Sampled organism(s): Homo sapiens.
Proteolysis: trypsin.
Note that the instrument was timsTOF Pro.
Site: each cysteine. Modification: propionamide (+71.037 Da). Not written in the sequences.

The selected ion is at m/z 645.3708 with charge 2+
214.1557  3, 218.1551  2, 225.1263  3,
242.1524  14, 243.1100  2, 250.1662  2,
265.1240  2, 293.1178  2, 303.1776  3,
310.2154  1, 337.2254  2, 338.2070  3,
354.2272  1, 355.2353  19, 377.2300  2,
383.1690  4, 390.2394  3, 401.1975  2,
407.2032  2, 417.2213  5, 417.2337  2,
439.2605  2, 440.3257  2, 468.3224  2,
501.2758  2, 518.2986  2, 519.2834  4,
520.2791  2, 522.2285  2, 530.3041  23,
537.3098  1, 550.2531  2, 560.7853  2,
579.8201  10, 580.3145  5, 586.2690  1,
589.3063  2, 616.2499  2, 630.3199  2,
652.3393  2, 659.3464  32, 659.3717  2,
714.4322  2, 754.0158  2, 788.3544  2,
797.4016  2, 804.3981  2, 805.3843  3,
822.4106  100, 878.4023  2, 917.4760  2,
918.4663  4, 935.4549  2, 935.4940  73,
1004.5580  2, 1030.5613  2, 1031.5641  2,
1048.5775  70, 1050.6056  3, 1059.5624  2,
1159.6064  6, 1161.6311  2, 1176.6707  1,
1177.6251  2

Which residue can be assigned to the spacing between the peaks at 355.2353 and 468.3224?
Here the gap is 113.0871, a match for leucine or isoleucine (L/I) with its residue mass of 113.0841.

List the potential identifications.
LQIIYEINQR
Confidence in the match: almost certain
Alternative assignments: none

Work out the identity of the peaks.
822.4106: y6, 935.4940: y7, 1048.5775: y8, 659.3464: y5, 530.3041: y4, 355.2353: b3, 242.1524: b2, 579.8201: y9-H2O^2, 1159.6064: y9-NH3, 417.2213: y3, 580.3145: y9-NH3^2, 519.2834: IIYE internal, 918.4663: y7-NH3, 303.1776: y2, 338.2070: b3-NH3, 390.2394: IIY internal, 805.3843: y6-NH3, 214.1557: a2, 225.1263: b2-NH3, 440.3257: a4, 804.3981: y6-H2O, 468.3224: b4, 243.1100: NQ internal, 1031.5641: y8-H2O isotope, 337.2254: b3-H2O, 917.4760: y7-H2O, 518.2986: QIIY internal, 1030.5613: y8-H2O

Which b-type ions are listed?
b2, b3 and b4.